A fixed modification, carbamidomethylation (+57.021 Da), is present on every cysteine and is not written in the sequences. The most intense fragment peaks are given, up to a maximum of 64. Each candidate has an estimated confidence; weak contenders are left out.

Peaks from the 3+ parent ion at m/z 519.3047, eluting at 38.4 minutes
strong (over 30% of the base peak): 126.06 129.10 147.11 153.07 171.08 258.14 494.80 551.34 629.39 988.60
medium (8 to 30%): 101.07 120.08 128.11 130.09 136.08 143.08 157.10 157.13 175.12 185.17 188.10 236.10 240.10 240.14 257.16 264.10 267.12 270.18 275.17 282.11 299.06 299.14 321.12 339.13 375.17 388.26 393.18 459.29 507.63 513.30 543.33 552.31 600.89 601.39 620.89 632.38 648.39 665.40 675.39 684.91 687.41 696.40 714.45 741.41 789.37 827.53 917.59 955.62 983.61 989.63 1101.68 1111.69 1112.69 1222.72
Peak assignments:
101.07 → Q immonium
129.10 → y1-H2O
130.09 → y1-NH3
136.08 → Y immonium
143.08 → a1
147.11 → y1
157.10 → int(GV)
171.08 → b1
257.16 → y2-H2O
258.14 → y2-NH3
270.18 → int(GVL)
275.17 → y2
282.11 → b2-NH3
299.14 → b2
339.13 → b3-NH3
388.26 → y3
459.29 → y7++
494.80 → y8++
513.30 → parent-H2O+++
551.34 → y9++
629.39 → y11++
684.91 → y12-NH3++
988.60 → y8
1101.68 → y9
Shortlist: {"(+42.01)-QQGVLALRPYLQK": "99%"}
Formula: C71H118N20O19
Organism: Homo sapiens
Order not shown by the fragments: G3-V4, L7-Y10

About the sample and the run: Source organism: Homo sapiens. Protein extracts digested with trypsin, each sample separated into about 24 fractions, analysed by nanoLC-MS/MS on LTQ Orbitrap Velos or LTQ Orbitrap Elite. Proteins were subjected to digestion with trypsin. Fragmentation method: HCD.